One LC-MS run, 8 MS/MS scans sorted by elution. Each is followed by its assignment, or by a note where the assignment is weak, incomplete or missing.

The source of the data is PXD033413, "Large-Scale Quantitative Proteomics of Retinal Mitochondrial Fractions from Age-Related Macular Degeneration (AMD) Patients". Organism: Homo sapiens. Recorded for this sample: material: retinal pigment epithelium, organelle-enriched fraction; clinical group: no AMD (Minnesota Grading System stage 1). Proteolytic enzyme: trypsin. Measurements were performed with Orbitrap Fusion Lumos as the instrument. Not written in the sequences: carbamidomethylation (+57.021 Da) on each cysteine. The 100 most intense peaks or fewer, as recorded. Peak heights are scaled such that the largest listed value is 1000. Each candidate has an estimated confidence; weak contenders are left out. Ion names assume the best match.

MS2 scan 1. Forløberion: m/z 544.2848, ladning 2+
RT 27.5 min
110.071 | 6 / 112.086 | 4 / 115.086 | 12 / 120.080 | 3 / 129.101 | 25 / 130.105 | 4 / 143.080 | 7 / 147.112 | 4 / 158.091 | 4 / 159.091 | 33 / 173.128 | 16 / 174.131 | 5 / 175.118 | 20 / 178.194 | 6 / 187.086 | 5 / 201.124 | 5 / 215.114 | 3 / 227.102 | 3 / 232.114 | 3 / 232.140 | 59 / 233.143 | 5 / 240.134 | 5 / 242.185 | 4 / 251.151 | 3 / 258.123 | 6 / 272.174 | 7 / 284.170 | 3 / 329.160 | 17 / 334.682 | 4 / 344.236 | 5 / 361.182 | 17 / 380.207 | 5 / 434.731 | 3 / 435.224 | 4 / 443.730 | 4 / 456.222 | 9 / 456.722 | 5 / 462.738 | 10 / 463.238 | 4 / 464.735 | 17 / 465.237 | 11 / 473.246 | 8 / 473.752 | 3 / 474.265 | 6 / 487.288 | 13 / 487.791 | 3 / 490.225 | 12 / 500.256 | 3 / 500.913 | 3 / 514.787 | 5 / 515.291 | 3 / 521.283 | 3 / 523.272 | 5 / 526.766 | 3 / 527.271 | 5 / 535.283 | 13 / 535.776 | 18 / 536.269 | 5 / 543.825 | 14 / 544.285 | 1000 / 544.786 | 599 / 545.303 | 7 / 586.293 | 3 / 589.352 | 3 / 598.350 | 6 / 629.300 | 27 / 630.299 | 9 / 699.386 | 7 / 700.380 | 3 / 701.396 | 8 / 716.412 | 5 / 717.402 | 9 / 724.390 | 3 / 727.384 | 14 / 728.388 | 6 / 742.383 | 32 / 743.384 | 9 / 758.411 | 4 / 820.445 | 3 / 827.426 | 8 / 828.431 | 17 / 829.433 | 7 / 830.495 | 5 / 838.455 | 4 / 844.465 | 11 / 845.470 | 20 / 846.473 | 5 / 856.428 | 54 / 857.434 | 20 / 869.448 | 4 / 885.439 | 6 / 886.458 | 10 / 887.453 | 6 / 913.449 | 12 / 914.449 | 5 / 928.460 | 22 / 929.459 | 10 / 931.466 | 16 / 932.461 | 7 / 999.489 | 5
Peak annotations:
175.118,y1
232.140,y2
361.182,y3
490.225,y4
380.207,y6 2+
473.246,y7 2+
143.080,b2
329.160,b3
598.350,b5
727.384,b6
856.428,b7
913.449,b8
158.091,y1-NH3
215.114,y2-NH3
629.300,y5-NH3
742.383,y6-NH3
928.460,y7-NH3
464.735,y7-NH3 2+
999.489,y8-NH3
500.256,y8-NH3 2+
115.086,a2
699.386,a6
828.431,a7
535.283,precursor-H2O 2+
535.776,precursor-NH3 2+
544.285,precursor 2+
258.123,AW internal
112.086,immonium R-NH3
159.091,immonium W
233.143,y2 M+1
465.237,y7-NH3 2+ M+1
473.752,y7 2+ M+1
544.786,precursor 2+ M+1
630.299,y5-NH3 M+1
728.388,b6 M+1
743.384,y6-NH3 M+1
829.433,a7 M+1
857.434,b7 M+1
914.449,b8 M+1
929.459,y7-NH3 M+1
Ranking:
1. AAWIREEGR (99%)
Mass error: -1.8 ppm; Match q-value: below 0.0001; Order taken from the database: I4-R5

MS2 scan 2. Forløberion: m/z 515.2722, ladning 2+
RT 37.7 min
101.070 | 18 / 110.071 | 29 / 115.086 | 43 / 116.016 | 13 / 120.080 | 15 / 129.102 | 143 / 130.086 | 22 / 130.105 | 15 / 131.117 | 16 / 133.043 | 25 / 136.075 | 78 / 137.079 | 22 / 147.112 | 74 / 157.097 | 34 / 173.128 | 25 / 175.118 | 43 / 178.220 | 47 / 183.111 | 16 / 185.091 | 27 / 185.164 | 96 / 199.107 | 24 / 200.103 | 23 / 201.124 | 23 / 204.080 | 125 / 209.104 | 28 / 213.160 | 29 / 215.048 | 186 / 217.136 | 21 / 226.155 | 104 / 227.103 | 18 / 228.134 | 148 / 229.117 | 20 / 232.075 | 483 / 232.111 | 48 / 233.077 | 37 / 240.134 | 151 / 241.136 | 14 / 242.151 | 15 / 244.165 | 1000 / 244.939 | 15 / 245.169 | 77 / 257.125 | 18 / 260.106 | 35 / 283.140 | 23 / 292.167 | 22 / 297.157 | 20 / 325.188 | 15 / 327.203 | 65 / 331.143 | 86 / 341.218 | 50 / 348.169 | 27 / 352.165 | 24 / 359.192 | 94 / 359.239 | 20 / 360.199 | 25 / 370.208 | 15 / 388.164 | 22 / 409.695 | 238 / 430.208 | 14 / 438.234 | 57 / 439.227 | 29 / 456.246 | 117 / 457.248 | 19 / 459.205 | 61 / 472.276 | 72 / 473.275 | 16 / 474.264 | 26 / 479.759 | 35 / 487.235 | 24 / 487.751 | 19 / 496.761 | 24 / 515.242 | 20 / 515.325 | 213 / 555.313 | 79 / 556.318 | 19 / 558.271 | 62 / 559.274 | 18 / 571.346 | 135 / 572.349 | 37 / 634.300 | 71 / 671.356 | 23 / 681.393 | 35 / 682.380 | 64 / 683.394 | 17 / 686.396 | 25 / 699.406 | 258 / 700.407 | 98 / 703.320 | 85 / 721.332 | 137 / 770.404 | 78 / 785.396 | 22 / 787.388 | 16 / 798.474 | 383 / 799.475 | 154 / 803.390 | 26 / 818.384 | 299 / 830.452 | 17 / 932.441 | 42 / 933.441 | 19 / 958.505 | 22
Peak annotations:
147.112,y1
244.165,y2
359.192,y3
472.276,y4
571.346,y5
699.406,y6
798.474,y7
958.505,y8
479.759,y8 2+
232.075,b2
331.143,b3
459.205,b4
558.271,b5
671.356,b6
129.102,y1-H2O
130.086,y1-NH3
226.155,y2-H2O
681.393,y6-H2O
682.380,y6-NH3
204.080,a2
201.124,LD-CO internal
228.134,VQ internal
229.117,LD internal
232.111,CV-CO internal
260.106,CV internal
327.203,VQV internal
341.218,QVL internal
388.164,CVQ internal
456.246,QVLD internal
487.235,CVQV internal
101.070,immonium Q
133.043,immonium C(cam)
130.105,y1-H2O M+1
233.077,b2 M+1
245.169,y2 M+1
360.199,y3 M+1
457.248,QVLD internal M+1
473.275,y4 M+1
559.274,b5 M+1
572.349,y5 M+1
700.407,y6 M+1
799.475,y7 M+1
Ranking:
1. ACVQVLDPK (99%)
Mass error: -2.5 ppm; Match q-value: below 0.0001; Order taken from the database: none
Likely co-fragmented peptide: VLPSCDLAR, charge 2, m/z 515.77; its peaks: y1 175.118, b2 213.160, y3 359.239, y4 474.264, y5 634.300, y6 721.332, y7 818.384

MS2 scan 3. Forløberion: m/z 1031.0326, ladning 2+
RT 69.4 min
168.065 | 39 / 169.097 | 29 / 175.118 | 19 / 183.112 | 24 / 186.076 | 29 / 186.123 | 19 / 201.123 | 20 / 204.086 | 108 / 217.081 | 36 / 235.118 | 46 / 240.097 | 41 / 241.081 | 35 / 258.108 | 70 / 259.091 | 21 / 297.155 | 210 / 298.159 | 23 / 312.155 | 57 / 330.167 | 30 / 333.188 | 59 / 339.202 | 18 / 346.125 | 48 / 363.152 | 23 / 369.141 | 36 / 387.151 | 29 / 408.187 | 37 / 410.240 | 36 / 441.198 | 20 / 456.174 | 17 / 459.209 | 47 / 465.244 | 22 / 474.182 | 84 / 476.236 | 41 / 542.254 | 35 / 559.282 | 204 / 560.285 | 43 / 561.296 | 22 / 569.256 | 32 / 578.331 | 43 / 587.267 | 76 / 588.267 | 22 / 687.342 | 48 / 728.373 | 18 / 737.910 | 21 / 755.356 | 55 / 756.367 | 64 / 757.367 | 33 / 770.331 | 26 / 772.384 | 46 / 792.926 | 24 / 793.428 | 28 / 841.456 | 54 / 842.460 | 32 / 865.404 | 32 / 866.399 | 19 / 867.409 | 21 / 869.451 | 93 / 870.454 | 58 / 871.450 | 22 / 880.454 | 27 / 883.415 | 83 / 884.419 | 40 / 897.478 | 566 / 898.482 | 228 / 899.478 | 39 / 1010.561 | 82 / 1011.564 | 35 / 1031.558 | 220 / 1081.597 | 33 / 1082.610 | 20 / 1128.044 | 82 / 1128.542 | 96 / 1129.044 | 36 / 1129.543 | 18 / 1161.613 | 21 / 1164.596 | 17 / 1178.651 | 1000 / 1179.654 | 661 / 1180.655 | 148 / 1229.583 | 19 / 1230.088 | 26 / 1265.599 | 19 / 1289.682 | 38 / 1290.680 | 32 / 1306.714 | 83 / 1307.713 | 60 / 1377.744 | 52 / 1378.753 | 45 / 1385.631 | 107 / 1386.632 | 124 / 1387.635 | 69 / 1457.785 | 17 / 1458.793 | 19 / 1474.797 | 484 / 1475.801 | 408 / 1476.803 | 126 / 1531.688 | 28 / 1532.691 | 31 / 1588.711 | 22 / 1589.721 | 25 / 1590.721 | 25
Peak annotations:
175.118,y1
880.454,y7
1164.596,y10
897.478,b8
1010.561,b9
898.482,b8 M+1
899.478,b8 M+2
1011.564,b9 M+1
Ranking:
1. (-17.03)-QM(+15.99)LEVILAIGNFMNKGQR (85%)
2. something unlisted (15%)
Mass error: -2.0 ppm; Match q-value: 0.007; Order taken from the database: Q1-A8, G10-N11, F12-Q17

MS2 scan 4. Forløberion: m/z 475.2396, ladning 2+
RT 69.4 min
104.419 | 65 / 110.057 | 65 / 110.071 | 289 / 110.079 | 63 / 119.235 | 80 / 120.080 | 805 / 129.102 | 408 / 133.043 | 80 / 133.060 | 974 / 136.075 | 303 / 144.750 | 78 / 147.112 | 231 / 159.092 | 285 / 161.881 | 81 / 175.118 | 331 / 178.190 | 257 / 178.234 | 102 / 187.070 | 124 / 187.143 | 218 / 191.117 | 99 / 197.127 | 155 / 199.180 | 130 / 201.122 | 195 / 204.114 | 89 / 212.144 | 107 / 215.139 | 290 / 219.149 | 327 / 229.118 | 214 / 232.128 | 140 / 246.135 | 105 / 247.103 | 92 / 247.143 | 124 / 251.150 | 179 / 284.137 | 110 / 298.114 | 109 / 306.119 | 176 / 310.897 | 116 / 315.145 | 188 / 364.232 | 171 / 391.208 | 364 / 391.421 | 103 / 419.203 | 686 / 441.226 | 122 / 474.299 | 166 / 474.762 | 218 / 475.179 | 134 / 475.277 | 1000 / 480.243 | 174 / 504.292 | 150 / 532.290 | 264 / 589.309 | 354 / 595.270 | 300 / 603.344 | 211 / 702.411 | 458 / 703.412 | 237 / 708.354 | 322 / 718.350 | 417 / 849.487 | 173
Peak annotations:
133.060,y1
232.128,y2
306.119,b3
419.203,b4
532.290,b5
589.309,b6
718.350,b7
391.208,a4
504.292,a5
110.071,immonium H
Ranking:
1. (-17.03)-QHGLLGEVN (99%)
Mass error: -1.9 ppm; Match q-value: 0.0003; Order taken from the database: Q1-G3

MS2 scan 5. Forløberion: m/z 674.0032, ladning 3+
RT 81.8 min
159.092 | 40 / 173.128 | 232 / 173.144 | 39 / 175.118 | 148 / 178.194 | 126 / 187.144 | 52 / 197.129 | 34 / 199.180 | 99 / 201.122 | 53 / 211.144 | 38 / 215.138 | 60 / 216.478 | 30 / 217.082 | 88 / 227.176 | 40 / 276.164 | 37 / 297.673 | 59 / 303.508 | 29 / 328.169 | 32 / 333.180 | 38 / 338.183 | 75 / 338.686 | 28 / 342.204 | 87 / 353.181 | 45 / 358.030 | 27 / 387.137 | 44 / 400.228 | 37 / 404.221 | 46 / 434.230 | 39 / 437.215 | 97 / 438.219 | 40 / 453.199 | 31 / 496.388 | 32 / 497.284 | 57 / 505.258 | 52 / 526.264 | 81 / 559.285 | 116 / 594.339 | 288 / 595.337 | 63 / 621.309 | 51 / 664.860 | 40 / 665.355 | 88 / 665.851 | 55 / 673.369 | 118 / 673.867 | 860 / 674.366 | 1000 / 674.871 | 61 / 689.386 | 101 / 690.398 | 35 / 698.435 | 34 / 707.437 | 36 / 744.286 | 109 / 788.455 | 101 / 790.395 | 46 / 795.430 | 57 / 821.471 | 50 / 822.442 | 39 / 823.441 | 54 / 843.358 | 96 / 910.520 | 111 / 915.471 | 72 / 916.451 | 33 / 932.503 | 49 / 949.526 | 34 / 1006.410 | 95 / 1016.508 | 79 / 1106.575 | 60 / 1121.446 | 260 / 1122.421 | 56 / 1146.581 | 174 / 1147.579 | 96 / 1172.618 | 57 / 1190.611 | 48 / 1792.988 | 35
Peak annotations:
175.118,y1
400.228,y3
497.284,y4
594.339,y5
297.673,y5 2+
821.471,y8
949.526,y10
215.138,b2
690.398,y6-NH3
932.503,y10-NH3
197.129,b2-H2O
328.169,b3-H2O
187.144,a2
387.137,PEC internal
595.337,y5 M+1
Ranking:
1. LTMLPECPEGAGGLPPPQR (90%)
Mass error: -2.0 ppm; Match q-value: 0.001; Order taken from the database: L1-T2, M3-E9, G10-A11, G12-L14, P17-Q18

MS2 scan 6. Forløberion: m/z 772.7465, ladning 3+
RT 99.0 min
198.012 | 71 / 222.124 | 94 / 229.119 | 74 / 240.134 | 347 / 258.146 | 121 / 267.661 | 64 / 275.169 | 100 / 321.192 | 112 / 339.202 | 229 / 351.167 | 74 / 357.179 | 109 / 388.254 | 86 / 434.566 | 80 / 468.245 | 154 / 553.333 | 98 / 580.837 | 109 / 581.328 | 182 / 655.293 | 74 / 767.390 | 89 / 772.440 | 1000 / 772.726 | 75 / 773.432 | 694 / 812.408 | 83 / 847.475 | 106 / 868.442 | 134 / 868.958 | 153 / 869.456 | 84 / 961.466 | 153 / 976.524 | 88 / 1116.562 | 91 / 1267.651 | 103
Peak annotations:
275.169,y2
388.254,y3
847.475,y7
240.134,b2
339.202,b3
468.245,b4
581.328,b5
258.146,y2-NH3
222.124,b2-H2O
321.192,b3-H2O
553.333,a5
229.119,VE internal
357.179,LNE internal
Ranking:
1. (-17.03)-QKVEILNELYQQKEMALQK (90%)
Mass error: -0.8 ppm; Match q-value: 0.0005; Order taken from the database: Q1-K2, L6-Q12, K13-A16, Q18-K19

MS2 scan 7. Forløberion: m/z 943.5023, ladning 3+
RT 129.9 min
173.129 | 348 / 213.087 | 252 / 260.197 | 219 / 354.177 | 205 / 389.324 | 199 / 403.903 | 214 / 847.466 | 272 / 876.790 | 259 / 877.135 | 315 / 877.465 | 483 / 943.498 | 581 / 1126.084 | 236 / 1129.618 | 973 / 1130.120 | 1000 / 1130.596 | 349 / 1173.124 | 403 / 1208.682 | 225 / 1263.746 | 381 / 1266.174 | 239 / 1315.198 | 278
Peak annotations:
260.197,y2
847.466,y8
1129.618,y21 2+
1173.124,y22 2+
1266.174,y24 2+
173.129,a2
943.498,precursor 3+
213.087,PD internal
354.177,PQQ internal
1130.120,y21 2+ M+1
Ranking:
1. LSPDASPQQLVSTFRLPSGVGATCVLK (60%)
2. something unlisted (40%)

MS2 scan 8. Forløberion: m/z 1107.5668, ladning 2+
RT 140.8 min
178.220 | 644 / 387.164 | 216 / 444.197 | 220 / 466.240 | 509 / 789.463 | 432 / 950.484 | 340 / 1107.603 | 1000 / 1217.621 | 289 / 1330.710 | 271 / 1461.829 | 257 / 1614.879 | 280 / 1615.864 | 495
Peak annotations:
466.240,y3
789.463,y6
1217.621,y10
1330.710,y11
1614.879,y15
387.164,b4
444.197,b5
Ranking:
1. (+42.01)-MVGGGGVGGGLLENANPLIYQR (90%)
Mass error: -3.3 ppm; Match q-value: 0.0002; Order taken from the database: M1-G4, G6-V7, G8-L11, E13-N16, P17-I19, Y20-R22